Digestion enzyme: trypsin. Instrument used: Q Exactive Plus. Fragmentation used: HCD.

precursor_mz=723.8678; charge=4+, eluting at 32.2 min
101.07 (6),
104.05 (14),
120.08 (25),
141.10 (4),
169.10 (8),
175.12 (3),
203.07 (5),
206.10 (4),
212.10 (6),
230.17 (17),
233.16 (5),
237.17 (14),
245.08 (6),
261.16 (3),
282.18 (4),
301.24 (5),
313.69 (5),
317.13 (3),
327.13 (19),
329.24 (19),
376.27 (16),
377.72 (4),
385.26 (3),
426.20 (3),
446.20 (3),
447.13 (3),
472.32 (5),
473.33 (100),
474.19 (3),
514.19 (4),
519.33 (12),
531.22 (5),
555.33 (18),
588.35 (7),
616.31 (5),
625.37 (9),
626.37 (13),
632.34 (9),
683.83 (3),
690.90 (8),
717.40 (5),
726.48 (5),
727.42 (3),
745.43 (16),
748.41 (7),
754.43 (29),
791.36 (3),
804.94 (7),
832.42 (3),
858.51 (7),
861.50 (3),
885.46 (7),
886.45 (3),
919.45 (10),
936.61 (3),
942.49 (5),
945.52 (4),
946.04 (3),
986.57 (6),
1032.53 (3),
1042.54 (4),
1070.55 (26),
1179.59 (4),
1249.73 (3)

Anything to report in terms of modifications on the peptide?
Yes. Modification list: a TMT 6/10/11-plex tag on the N-terminus and a TMT 6/10/11-plex tag on K22.

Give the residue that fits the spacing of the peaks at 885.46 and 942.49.
The gap is 57.03, which matches glycine (G), residue mass 57.02.

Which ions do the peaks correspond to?
101.07 imm(Q)
104.05 imm(M)
120.08 imm(F)
203.07 internal SD
212.10 internal PN
230.17 intact tag
233.16 internal LF-CO
237.17 y2(2+)
245.08 internal DE
261.16 internal LF
301.24 a1
317.13 internal QMG
327.13 internal PND
329.24 b1
376.27 y1
426.20 internal PEAQ
447.13 internal SDED
473.33 y2
474.19 internal PNDF
531.22 internal PNDFG
555.33 b3
588.35 y3
626.37 b4
717.40 y4
754.43 b5
832.42 y5
885.46 b6
919.45 y6
942.49 b7
1032.53 y7
1042.54 a8
1070.55 b8
1179.59 y8

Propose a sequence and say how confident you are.
(tmt)-VPEAQMGQPNDFGLFLSDEDPK(tmt) [0.99]

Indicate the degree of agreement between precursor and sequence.
Theoretical m/z = 723.8677, thus error = +0.1 ppm.

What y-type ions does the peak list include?
y1, y2, y3, y4, y5, y6, y7 and y8.

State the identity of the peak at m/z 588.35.
m/z 588.35 = y3; the last 3 residues (DPK), charge 1+.